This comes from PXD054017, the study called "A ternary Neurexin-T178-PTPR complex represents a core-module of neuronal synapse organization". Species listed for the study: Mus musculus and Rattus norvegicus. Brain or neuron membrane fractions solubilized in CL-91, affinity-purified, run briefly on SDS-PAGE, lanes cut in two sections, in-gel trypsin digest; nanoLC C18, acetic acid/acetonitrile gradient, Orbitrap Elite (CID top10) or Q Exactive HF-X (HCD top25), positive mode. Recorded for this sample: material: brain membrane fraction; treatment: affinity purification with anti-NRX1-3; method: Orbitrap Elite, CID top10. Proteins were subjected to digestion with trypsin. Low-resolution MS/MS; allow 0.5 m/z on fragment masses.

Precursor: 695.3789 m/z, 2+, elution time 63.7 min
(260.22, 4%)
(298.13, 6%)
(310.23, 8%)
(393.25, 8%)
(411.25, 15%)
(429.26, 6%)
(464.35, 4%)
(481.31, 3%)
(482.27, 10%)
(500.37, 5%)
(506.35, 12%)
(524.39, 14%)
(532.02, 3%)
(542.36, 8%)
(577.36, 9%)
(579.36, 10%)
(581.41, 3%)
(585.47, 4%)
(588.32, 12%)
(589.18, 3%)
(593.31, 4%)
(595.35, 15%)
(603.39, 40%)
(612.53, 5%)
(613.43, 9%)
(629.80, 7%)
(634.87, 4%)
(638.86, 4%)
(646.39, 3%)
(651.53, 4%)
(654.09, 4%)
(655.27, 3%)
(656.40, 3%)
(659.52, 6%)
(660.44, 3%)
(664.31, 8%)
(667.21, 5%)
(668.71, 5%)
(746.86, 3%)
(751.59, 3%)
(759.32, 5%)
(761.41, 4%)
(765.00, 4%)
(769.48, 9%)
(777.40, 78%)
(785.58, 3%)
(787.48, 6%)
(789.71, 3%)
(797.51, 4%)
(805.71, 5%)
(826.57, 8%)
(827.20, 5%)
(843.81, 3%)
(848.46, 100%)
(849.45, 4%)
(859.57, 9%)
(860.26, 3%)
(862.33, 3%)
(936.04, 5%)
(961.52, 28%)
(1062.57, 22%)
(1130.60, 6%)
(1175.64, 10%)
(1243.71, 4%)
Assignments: 848.46 -> y7; 777.40 -> y6; 603.39 -> y5; 961.52 -> y8; 1062.57 -> y9; 411.25 -> b4-18; 595.35 -> b6-18; 524.39 -> b5-18; 506.35 -> y4; 588.32 -> y10^2; 1175.64 -> y10; 579.36 -> y10-18^2; 613.43 -> b6; 769.48 -> b7-18; 310.23 -> b3-18; 542.36 -> b5; 429.26 -> b4; 1130.60 -> b10; 787.48 -> b7; 759.32 -> y6-18; 849.45 -> y7+i; 638.86 -> y11^2; 260.22 -> y2; 1243.71 -> b11; 481.31 -> y8^2
ID: ITLTLAC[Propionamide]PMDLK
Assignment confidence: 90%
Modified residues: propionamide on C7
Formula: C61H108N14O18S2
Calculated monoisotopic mass: 1388.7407 Da
Cleavages seen: 10 of 11
Observed mass: 1388.743 Da